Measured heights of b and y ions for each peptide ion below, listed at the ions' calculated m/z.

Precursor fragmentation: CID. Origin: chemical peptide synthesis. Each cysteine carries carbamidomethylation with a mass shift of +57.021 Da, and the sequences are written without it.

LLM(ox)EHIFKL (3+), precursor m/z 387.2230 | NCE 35
	Masse 227.175 Int. 13 = b2
	Masse 260.197 Int. 4 = y2
	Masse 320.660 Int. 4 = b5++
	Masse 329.208 Int. 2 = y5++
	Masse 377.202 Int. 2 = b6++
	Masse 407.265 Int. 6 = y3
	Masse 467.247 Int. 100 = y7++
	Masse 514.784 Int. 4 = b8++
	Masse 520.349 Int. 4 = y4
	Masse 523.789 Int. 82 = y8++
	Masse 640.312 Int. 3 = b5
	Masse 657.408 Int. 1 = y5

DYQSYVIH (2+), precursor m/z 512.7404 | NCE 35
	Masse 156.077 Int. 4 = y1
	Masse 269.161 Int. 10 = y2
	Masse 279.098 Int. 38 = b2
	Masse 368.229 Int. 28 = y3
	Masse 373.695 Int. 39 = y6++
	Masse 407.156 Int. 28 = b3
	Masse 455.227 Int. 6 = y7++
	Masse 494.188 Int. 24 = b4
	Masse 531.293 Int. 25 = y4
	Masse 618.325 Int. 100 = y5
	Masse 657.251 Int. 6 = b5
	Masse 746.383 Int. 83 = y6
	Masse 756.320 Int. 5 = b6
	Masse 869.404 Int. 3 = b7

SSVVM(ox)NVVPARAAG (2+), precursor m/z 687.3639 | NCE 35
	Masse 373.208 Int. 1 = b4
	Masse 374.215 Int. 4 = y4
	Masse 427.746 Int. 1 = y9++
	Masse 445.252 Int. 1 = y5
	Masse 501.263 Int. 1 = y10++
	Masse 520.244 Int. 2 = b5
	Masse 542.305 Int. 100 = y6
	Masse 550.798 Int. 4 = y11++
	Masse 578.811 Int. 4 = b11++
	Masse 600.332 Int. 13 = y12++
	Masse 614.329 Int. 15 = b12++
	Masse 634.286 Int. 3 = b6
	Masse 641.373 Int. 48 = y7
	Masse 649.848 Int. 47 = b13++
	Masse 733.355 Int. 15 = b7
	Masse 740.441 Int. 4 = y8
	Masse 832.423 Int. 36 = b8
	Masse 854.484 Int. 6 = y9
	Masse 1000.513 Int. 3 = b10
	Masse 1001.520 Int. 7 = y10
	Masse 1100.588 Int. 2 = y11
	Masse 1156.614 Int. 2 = b11

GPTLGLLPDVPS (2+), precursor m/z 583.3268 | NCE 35
	Masse 203.103 Int. 23 = y2
	Masse 302.171 Int. 3 = y3
	Masse 514.251 Int. 97 = y5
	Masse 539.319 Int. 40 = b6
	Masse 627.335 Int. 42 = y6
	Masse 652.403 Int. 100 = b7
	Masse 749.456 Int. 1 = b8
	Masse 797.440 Int. 2 = y8
	Masse 864.483 Int. 4 = b9
	Masse 963.551 Int. 72 = b10
	Masse 1060.604 Int. 2 = b11

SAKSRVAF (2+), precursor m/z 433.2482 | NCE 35
	Masse 159.076 Int. 9 = b2
	Masse 166.086 Int. 11 = y1
	Masse 237.123 Int. 6 = y2
	Masse 265.656 Int. 3 = b5++
	Masse 287.171 Int. 2 = b3
	Masse 315.190 Int. 5 = b6++
	Masse 350.709 Int. 31 = b7++
	Masse 354.214 Int. 100 = y6++
	Masse 374.203 Int. 4 = b4
	Masse 389.732 Int. 19 = y7++
	Masse 492.293 Int. 8 = y4
	Masse 530.305 Int. 5 = b5
	Masse 579.325 Int. 71 = y5
	Masse 629.373 Int. 7 = b6
	Masse 700.410 Int. 11 = b7
	Masse 707.420 Int. 26 = y6